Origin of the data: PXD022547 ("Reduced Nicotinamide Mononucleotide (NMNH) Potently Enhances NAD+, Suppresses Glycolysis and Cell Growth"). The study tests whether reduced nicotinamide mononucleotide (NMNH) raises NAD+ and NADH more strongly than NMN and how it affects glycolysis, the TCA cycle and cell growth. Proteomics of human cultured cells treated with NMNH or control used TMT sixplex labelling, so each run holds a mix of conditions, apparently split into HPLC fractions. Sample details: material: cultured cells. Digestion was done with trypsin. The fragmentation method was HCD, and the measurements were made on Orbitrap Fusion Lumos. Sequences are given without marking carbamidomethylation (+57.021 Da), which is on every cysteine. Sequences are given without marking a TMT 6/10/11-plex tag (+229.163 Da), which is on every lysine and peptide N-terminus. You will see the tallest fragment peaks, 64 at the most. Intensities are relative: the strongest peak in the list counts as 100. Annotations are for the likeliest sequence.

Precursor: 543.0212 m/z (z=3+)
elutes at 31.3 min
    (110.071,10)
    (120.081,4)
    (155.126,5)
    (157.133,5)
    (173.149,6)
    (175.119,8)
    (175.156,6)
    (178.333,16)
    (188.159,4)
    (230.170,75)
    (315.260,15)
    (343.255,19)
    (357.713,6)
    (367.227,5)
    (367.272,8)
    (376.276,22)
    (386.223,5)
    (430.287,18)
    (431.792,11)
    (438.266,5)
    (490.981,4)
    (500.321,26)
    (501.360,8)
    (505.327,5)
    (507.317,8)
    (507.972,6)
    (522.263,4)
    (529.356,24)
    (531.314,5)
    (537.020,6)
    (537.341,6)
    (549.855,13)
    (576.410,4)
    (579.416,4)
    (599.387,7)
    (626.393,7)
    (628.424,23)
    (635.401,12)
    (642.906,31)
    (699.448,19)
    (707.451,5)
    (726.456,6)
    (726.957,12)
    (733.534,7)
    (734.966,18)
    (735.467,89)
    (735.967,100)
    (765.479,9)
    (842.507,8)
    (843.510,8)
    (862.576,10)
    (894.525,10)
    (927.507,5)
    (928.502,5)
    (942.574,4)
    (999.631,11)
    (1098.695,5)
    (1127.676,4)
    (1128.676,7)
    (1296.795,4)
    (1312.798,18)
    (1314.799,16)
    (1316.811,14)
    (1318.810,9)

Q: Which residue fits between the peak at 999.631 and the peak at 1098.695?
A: The step is 99.064; valine (V) has residue mass 99.068 and matches it.

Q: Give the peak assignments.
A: 376.276 = y1 +K, 733.534 = y2 +K, 367.272 = y2^2, 862.576 = y3 +E, 431.792 = y3^2, 999.631 = y4 +H, 500.321 = y4^2, 1098.695 = y5 +V, 549.855 = y5^2, 599.387 = y6^2 +V, 642.906 = y7^2 +S, 343.255 = b1 +L, 430.287 = b2 +S, 529.356 = b3 +V, 628.424 = b4 +V, 765.479 = b5 +H, 894.525 = b6 +E, 626.393 = b7^2 +K, 315.260 = a1, 501.360 = a3, 537.020 = parent-H2O^3, 537.341 = parent-NH3^3, 110.071 = imm(H), 230.170 = cleaved tag

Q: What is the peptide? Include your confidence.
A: LSVVHEKK (confidence 0.99)

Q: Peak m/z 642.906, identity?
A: The annotation at m/z 642.906 is y7^2, which stands for the last 7 residues (SVVHEKK), charge 2+.

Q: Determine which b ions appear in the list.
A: b1, b2, b3, b4, b5, b6 and b7.

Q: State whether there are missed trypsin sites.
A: n = 1; after K7.

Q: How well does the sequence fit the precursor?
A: A theoretical m/z of 543.0218 puts the error at -1.2 ppm.